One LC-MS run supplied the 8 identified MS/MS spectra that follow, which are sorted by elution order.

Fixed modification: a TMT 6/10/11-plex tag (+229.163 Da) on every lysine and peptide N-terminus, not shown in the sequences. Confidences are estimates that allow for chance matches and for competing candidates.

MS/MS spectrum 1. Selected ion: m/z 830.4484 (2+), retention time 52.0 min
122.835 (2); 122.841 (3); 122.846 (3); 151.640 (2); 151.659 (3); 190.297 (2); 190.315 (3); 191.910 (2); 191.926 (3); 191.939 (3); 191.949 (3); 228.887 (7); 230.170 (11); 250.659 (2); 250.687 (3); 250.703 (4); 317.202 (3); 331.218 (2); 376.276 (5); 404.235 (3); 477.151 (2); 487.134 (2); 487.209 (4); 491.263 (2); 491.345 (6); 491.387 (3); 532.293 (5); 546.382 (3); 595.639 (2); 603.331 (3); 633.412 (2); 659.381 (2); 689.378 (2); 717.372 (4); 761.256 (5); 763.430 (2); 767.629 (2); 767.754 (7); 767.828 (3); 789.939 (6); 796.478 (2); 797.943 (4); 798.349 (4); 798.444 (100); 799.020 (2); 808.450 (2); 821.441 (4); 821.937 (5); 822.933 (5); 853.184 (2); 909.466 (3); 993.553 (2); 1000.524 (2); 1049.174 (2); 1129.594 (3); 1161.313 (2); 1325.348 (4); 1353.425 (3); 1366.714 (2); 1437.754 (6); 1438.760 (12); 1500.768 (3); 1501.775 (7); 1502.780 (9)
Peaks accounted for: 376.276 = y1, 546.382 = y3, 633.412 = y4, 796.478 = y5, 317.202 = b1, 404.235 = b2, 532.293 = b3, 603.331 = b4, 717.372 = b5, 993.553 = y7-64, 689.378 = a5, 798.444 = p-64(2+), 821.441 = p-18(2+), 821.937 = p-17(2+), 230.170 = intact tag
Peptide: SSQANM[Oxidation]YSGIK (prob. 0.90)
Calculated mass: 1658.8704 Da
Order not shown by the fragments: G9-I10

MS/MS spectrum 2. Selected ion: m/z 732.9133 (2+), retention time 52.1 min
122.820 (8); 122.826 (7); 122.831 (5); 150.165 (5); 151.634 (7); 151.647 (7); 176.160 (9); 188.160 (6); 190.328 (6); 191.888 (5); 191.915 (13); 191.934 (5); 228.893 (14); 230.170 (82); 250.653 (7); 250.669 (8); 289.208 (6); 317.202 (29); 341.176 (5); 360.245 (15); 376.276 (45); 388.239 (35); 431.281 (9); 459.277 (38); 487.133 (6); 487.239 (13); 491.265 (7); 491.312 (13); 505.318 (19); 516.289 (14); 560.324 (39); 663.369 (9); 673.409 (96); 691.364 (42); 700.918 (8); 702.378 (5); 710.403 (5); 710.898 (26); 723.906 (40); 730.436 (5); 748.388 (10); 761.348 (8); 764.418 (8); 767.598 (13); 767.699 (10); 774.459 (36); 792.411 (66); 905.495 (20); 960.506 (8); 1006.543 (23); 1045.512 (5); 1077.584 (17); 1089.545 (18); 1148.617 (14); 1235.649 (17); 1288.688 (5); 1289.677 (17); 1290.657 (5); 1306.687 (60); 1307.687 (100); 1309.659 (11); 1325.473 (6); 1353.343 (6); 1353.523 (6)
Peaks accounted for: 376.276 = y1, 505.318 = y2, 673.409 = y4, 774.459 = y5, 905.495 = y6, 1006.543 = y7, 1077.584 = y8, 1148.617 = y9, 317.202 = b1, 388.239 = b2, 459.277 = b3, 560.324 = b4, 691.364 = b5, 792.411 = b6, 960.506 = b8, 1089.545 = b9, 289.208 = a1, 360.245 = a2, 431.281 = a3, 663.369 = a5, 764.418 = a6, 723.906 = p-18(2+), 230.170 = intact tag
Peptide: SAATMTPAEK (prob. 0.99)
Calculated mass: 1463.8060 Da
Order not shown by the fragments: P7-A8

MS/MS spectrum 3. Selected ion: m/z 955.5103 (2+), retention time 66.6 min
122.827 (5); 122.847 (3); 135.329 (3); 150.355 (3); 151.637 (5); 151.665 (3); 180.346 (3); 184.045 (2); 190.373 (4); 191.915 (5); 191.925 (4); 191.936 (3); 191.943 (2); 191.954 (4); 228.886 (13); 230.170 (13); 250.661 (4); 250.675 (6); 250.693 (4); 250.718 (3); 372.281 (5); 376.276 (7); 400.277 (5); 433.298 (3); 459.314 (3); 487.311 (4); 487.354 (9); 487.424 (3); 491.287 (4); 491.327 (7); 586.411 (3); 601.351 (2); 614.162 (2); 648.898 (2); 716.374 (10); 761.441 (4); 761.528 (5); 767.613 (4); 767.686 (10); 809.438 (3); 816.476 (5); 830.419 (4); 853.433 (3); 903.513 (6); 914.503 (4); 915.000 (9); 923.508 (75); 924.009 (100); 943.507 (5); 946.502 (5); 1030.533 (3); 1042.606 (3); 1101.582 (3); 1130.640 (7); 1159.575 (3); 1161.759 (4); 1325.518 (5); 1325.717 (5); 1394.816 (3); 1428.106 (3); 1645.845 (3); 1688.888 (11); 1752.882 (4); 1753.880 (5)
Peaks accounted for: 376.276 = y1, 809.438 = y6, 400.277 = b2, 487.311 = b3, 601.351 = b4, 716.374 = b5, 830.419 = b6, 943.507 = b7, 1030.533 = b8, 1101.582 = b9, 816.476 = y7-64, 903.513 = y8-64, 1130.640 = y10-64, 372.281 = a2, 459.314 = a3, 923.508 = p-64(2+), 946.502 = p-18(2+), 230.170 = intact tag, 924.009 = p-64(2+) isotope
Peptide: GLSNDNLSAGAGTM[Oxidation]K (prob. 0.90)
Calculated mass: 1908.9981 Da
Order not shown by the fragments: G1-L2, G10-M14

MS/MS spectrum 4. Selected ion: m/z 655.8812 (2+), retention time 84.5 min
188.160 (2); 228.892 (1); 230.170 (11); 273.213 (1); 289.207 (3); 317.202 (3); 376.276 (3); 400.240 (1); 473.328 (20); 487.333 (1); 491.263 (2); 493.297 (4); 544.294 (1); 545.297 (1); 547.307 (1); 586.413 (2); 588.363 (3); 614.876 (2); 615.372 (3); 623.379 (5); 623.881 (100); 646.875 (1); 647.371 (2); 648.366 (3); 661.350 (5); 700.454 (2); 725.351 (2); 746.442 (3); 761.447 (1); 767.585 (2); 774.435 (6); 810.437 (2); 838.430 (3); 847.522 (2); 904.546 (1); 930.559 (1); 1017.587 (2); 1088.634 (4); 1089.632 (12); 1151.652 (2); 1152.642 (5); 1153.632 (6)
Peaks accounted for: 376.276 = y1, 473.328 = y2, 586.413 = y3, 700.454 = y4, 847.522 = y5, 317.202 = b1, 725.351 = b4, 838.430 = b5, 930.559 = y6-64, 400.240 = b2-64, 547.307 = b3-64, 661.350 = b4-64, 774.435 = b5-64, 289.207 = a1, 810.437 = a5, 623.881 = p-64(2+), 646.875 = p-18(2+), 647.371 = p-17(2+), 230.170 = intact tag
Peptide: SM[Oxidation]FNIPK (prob. 0.99)
Calculated mass: 1309.7470 Da
Order not shown by the fragments: none

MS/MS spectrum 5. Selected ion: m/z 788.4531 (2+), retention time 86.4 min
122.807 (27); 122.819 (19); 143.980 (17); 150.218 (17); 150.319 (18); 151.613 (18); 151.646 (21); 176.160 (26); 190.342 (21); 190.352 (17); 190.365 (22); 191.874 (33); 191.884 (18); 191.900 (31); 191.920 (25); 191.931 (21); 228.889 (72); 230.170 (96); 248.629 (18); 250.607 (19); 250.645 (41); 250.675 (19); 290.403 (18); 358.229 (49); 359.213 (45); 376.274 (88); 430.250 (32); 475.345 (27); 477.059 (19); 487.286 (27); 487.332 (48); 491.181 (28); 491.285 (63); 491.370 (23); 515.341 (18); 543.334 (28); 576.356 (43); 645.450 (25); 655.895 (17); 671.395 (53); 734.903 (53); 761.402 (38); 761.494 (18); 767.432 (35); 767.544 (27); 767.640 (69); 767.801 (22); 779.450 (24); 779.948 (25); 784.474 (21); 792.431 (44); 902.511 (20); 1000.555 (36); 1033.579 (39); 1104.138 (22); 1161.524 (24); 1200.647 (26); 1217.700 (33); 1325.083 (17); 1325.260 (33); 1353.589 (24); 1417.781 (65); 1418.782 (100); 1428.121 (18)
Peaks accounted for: 376.274 = y1, 576.356 = y3, 792.431 = y5, 1033.579 = y7, 1217.700 = y9, 359.213 = b1, 430.250 = b2, 543.334 = b3, 671.395 = b4, 784.474 = b5, 1000.555 = b7, 1200.647 = b9, 515.341 = a3, 779.450 = p-18(2+), 779.948 = p-17(2+), 230.170 = intact tag
Peptide: EALQLTDAEK (prob. 0.99)
Calculated mass: 1574.8921 Da
Order not shown by the fragments: T6-D7, A8-E9

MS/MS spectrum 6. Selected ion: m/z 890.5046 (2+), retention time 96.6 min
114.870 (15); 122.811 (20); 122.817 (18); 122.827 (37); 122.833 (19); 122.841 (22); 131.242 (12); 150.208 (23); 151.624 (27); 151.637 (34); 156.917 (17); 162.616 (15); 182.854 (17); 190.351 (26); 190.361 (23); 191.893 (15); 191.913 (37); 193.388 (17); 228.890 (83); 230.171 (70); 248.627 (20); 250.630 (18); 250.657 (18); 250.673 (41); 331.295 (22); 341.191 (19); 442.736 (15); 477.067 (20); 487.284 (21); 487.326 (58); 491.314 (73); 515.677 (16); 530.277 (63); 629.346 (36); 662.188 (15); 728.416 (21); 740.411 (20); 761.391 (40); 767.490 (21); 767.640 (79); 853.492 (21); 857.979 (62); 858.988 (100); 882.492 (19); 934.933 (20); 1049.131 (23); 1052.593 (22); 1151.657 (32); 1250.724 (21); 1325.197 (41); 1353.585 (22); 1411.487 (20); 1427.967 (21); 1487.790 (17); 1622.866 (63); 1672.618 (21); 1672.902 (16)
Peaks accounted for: 740.411 = y4, 853.492 = y5, 1052.593 = y7, 1151.657 = y8, 1250.724 = y9, 530.277 = b3, 629.346 = b4, 728.416 = b5, 230.171 = intact tag
Peptide: ANDVVAQISYNK (prob. 0.90)
Calculated mass: 1778.9932 Da
Source protein: ABC transporter substrate-binding protein/permease (BWR10_13795, A0A0E3CPV2)
Order not shown by the fragments: A1-D3, A6-Q7, S9-K12

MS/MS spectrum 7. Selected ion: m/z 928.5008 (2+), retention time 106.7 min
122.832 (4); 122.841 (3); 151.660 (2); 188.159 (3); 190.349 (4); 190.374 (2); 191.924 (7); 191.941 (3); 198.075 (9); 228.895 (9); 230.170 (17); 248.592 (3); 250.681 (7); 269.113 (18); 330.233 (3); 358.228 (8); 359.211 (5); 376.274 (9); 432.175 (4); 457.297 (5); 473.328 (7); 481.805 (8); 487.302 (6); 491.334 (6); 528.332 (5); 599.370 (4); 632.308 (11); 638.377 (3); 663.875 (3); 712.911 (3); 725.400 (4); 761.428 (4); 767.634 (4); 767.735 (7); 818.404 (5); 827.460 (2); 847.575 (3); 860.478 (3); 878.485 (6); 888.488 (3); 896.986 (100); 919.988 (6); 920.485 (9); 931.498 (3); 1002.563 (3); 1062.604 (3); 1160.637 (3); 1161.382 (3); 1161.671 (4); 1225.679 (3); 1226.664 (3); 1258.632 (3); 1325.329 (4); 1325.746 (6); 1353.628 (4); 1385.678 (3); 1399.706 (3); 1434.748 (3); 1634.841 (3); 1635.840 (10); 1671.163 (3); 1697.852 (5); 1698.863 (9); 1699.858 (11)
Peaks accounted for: 376.274 = y1, 638.377 = y3, 725.400 = y4, 1399.706 = y11, 358.228 = b1, 457.297 = b2, 528.332 = b3, 599.370 = b4, 860.478 = b6, 1002.563 = b8, 330.233 = a1, 919.988 = p-17(2+), 230.170 = intact tag, 920.485 = p-17(2+) isotope
Peptide: QVAANFAAESFDK (prob. 0.90)
Calculated mass: 1854.9882 Da
Order not shown by the fragments: N5-F6, F11-D12

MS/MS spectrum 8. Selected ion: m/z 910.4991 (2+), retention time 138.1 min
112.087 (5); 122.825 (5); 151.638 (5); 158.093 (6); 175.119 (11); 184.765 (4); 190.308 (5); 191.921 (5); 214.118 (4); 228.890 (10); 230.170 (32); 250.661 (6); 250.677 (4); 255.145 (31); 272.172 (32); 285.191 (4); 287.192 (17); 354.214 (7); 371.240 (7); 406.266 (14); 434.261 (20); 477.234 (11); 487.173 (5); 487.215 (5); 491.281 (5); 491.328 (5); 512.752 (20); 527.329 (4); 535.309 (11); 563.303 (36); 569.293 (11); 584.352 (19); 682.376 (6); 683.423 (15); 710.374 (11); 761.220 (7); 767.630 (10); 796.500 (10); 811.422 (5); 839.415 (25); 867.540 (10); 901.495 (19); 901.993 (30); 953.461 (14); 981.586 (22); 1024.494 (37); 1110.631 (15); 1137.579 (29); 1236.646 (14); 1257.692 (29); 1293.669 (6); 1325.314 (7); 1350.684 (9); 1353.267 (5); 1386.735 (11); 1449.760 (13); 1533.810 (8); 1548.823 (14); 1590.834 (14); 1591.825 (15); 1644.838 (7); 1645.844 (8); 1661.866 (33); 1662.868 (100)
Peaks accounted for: 175.119 = y1, 272.172 = y2, 371.240 = y3, 527.329 = y5, 584.352 = y6, 683.423 = y7, 796.500 = y8, 867.540 = y9, 981.586 = y10, 1110.631 = y11, 1257.692 = y12, 1386.735 = y13, 1533.810 = y14, 287.192 = b1, 434.261 = b2, 563.303 = b3, 710.374 = b4, 839.415 = b5, 953.461 = b6, 1024.494 = b7, 1137.579 = b8, 1236.646 = b9, 1293.669 = b10, 1350.684 = b11, 1449.760 = b12, 1548.823 = b13, 158.093 = y1-17, 255.145 = y2-17, 354.214 = y3-17, 406.266 = a2, 535.309 = a3, 682.376 = a4, 811.422 = a5, 901.495 = p-18(2+), 901.993 = p-17(2+), 214.118 = internal VGG, 112.087 = immonium R-17, 230.170 = intact tag
Peptide: GFEFENAIVGGVVPR (prob. 0.99)
Calculated mass: 1818.9831 Da
Source protein: Elongation factor G (fusA, A0AAX0JZ08)
Order not shown by the fragments: none

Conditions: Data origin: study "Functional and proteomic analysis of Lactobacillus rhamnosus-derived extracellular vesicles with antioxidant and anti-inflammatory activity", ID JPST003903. Species: Lacticaseibacillus rhamnosus. Sample details: strain: BS-Pro-8 (KCTC 15876BP); material: bacterial vesicles (extracellular vesicles and cell-derived vesicles, pooled); method: TMT 6-plex, nano-LC C18, Orbitrap Exploris 480; tmt channels: extracellular vesicles and cell-derived vesicles. The peptides come from proteins digested with trypsin. Fragmentation by HCD.